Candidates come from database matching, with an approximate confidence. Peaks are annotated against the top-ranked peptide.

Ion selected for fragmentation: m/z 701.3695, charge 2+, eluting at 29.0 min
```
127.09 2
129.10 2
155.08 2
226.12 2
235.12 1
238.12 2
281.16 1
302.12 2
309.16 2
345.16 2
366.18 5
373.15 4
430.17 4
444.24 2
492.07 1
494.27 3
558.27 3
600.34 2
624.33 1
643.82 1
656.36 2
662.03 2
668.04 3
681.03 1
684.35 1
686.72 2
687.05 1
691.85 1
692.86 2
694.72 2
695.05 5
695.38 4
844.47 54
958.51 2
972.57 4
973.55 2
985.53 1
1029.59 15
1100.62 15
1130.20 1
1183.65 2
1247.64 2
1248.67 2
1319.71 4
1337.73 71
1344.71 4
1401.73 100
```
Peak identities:
| m/z | ion |
|---|---|
| 127.09 | a2 |
| 155.08 | b2 |
| 238.12 | b3-CH4SO |
| 302.12 | b3 |
| 309.16 | b4-CH4SO |
| 345.16 | a4 |
| 366.18 | b5-CH4SO |
| 373.15 | b4 |
| 430.17 | b5 |
| 444.24 | y4 |
| 494.27 | b6-CH4SO |
| 558.27 | b6 |
| 600.34 | y5 |
| 624.33 | y11²⁺ |
| 692.86 | p-NH3²⁺ |
| 844.47 | y7 |
| 958.51 | b9 |
| 972.57 | y8 |
| 1029.59 | y9 |
| 1100.62 | y10 |
| 1183.65 | y11-CH4SO |
| 1247.64 | y11 |
| 1344.71 | y12 |
| 1401.73 | p |
Candidates, best first: {"GPM[+15.9949]AGKPFRPQSL": "99%"}
Intensity explained: 68%
Cleavages seen: 8 of 12
Protein match: Uncharacterized protein FLJ45252 (Q6ZSR9)
Position in protein: 274-286
Organism: Homo sapiens
Measured neutral mass: 1400.724 Da

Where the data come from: Source species: Homo sapiens. Sample details: strain: C1R.B*07:02; material: B-lymphoblastoid cells; genotype: transfected with HLA-B*07:02; treatment: uninfected; extract: HLA class I peptides immunopurified with W6/32 antibody; fraction: pool 6. The peptides were analyzed without enzymatic digestion. Measurements were performed with Q Exactive as the instrument.